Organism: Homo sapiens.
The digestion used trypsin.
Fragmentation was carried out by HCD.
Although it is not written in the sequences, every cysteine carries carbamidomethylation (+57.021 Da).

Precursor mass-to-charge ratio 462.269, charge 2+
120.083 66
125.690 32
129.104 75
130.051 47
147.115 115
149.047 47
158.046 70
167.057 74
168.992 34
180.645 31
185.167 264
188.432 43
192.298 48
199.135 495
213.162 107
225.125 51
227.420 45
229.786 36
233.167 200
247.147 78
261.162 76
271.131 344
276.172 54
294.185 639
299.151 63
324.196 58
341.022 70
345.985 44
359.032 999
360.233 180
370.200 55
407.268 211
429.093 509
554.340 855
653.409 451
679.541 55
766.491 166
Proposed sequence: [Acetyl]-DLVFIFK
Assignment confidence: 0.99
Elemental formula: C47H70N8O11; Calculated mass: 922.5164 Da; Backbone bonds with an ion: 6 of 6; Protein match: Stromelysin-1 (MMP3, P08254); Residues: 350-356; Organism: Homo sapiens; Observed mass: 922.523 Da; Order taken from the database: none
Peak labels:
  554.340 y4
  294.185 y2
  653.409 y5
  271.131 b2
  185.167 internal-LV-CO
  407.268 y3
  233.167 internal-FI-CO
  360.233 internal-LVF
  766.491 y6
  147.115 y1
  213.162 internal-LV
  247.147 internal-VF
  261.162 internal-FI
  129.104 y1-H2O
  158.046 b1
  120.083 immonium F
  370.200 b3
  276.172 y2-H2O
  130.051 a1